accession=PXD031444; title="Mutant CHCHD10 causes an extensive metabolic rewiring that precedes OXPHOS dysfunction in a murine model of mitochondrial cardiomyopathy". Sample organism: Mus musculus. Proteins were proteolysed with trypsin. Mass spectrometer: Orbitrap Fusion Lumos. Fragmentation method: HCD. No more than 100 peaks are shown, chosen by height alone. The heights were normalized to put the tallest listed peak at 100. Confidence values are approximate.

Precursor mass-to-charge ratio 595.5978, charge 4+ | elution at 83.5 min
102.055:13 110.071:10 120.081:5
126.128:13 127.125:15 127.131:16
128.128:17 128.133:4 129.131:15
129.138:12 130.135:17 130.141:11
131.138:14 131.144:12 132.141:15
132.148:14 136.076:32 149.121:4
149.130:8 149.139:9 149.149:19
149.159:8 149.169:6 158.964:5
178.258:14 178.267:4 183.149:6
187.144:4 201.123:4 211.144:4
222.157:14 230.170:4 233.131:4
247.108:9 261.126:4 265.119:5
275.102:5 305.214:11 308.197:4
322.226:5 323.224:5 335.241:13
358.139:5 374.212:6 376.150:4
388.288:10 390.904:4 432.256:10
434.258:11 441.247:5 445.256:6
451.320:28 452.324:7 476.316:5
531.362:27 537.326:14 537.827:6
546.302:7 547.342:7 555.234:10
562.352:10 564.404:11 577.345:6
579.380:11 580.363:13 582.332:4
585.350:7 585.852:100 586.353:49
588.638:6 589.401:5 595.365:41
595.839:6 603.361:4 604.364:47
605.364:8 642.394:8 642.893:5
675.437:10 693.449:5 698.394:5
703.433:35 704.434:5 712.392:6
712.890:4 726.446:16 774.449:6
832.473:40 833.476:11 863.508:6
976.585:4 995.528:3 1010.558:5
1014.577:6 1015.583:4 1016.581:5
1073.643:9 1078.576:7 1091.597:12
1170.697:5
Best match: (tmtpro)-ELGVEYTLPPLHFQK(tmtpro)
Certainty: confident, 99%
Modified residues: a TMTpro tag on the N-terminus and a TMTpro tag on K15; Formula: C100[13C]14H177N21[15N]4O29; Error: +5.3 ppm; Intensity explained: 67%; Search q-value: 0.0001; Source protein: Small ribosomal subunit protein uS15m (Mrps15, Q9DC71); Position in protein: 185-199; Order taken from the database: Y6-T7
Annotation: 451.320 y1; 579.380 y2; 726.446 y3; 863.508 y4; 432.256 y4++; 976.585 y5; 1073.643 y6; 537.326 y6++; 1170.697 y7; 585.852 y7++; 390.904 y7+++; 642.394 y8++; 774.449 y10++; 434.258 b1; 547.342 b2; 604.364 b3; 703.433 b4; 832.473 b5; 562.352 y2-NH3; 577.345 y7-NH3++; 1078.576 b7-H2O; 675.437 a4; 183.149 internal-LP-CO; 211.144 internal-LP; 247.108 internal-YT-H2O; 265.119 internal-YT; 308.197 internal-LPP; 445.256 internal-PPLH; 102.055 E immonium; 110.071 H immonium; 120.081 F immonium; 136.076 Y immonium; 305.214 intact tag; 126.128 tag reporter; 127.125 tag reporter; 127.131 tag reporter; 128.128 tag reporter; 128.133 tag reporter; 129.131 tag reporter; 129.138 tag reporter; 130.135 tag reporter; 130.141 tag reporter; 131.138 tag reporter; 131.144 tag reporter; 132.141 tag reporter; 132.148 tag reporter; 452.324 y1 isotope; 537.827 y6++ isotope; 586.353 y7++ isotope; 605.364 b3 isotope; 642.893 y8++ isotope; 704.434 b4 isotope; 833.476 b5 isotope